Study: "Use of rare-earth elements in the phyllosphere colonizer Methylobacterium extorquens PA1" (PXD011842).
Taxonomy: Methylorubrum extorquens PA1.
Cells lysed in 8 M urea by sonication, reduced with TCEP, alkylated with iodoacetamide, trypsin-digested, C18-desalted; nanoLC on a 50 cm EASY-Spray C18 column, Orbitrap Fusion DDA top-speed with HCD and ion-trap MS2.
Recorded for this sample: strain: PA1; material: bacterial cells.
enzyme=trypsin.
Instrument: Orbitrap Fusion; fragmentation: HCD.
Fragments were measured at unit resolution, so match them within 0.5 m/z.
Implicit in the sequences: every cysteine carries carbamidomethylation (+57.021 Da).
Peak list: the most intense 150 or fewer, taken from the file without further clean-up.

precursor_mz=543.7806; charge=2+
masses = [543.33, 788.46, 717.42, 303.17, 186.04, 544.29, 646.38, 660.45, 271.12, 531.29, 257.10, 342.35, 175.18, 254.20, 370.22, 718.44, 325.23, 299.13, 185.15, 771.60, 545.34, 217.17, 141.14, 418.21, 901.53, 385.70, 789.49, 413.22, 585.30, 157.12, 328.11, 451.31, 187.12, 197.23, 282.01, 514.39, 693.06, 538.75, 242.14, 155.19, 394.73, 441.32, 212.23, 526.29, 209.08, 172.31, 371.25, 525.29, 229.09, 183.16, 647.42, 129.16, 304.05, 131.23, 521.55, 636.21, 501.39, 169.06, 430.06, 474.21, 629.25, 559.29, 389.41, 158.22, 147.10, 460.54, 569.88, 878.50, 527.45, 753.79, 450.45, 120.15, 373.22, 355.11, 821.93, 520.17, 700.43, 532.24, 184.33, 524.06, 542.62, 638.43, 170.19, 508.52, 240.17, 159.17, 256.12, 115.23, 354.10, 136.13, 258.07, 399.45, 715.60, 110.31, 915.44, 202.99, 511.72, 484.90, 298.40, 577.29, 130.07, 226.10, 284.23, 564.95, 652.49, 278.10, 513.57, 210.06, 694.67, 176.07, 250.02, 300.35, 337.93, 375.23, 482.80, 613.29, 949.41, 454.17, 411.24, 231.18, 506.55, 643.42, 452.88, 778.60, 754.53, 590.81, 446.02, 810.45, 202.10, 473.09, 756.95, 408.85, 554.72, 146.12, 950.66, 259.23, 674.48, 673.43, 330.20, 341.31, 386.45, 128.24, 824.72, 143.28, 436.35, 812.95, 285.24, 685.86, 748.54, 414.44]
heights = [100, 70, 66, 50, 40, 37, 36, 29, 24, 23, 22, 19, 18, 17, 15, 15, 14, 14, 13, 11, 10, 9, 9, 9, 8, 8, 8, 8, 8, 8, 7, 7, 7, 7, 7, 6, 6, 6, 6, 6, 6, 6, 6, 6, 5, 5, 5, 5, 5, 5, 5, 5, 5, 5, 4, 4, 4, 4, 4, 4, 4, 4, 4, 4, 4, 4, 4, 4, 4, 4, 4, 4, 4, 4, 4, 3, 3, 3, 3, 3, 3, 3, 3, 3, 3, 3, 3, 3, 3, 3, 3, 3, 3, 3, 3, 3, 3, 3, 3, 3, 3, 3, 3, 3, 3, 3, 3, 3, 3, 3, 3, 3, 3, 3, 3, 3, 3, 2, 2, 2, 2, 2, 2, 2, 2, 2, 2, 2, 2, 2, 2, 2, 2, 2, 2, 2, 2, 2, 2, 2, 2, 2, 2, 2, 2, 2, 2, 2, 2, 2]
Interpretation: GGALAADLDQR (99%)
Elemental formula: C44H75N15O17
Precursor error: +0.1 ppm
Peak labels: y1 +R (175.18); y2 +Q (303.17); y3 +D (418.21); y4 +L (531.29); y5 +D (646.38); y6 +A (717.42); y7 +A (788.46); y7++ (394.73); y8 +L (901.53); y8++ (451.31); b3 +GGA (186.04); b4 +L (299.13); b5 +A (370.22); b6 +A (441.32); y1-H2O (157.12); a4 (271.12); b5 13C (371.25); y4 13C (532.24); y5 13C (647.42); y6 13C (718.44); y7 13C (789.49)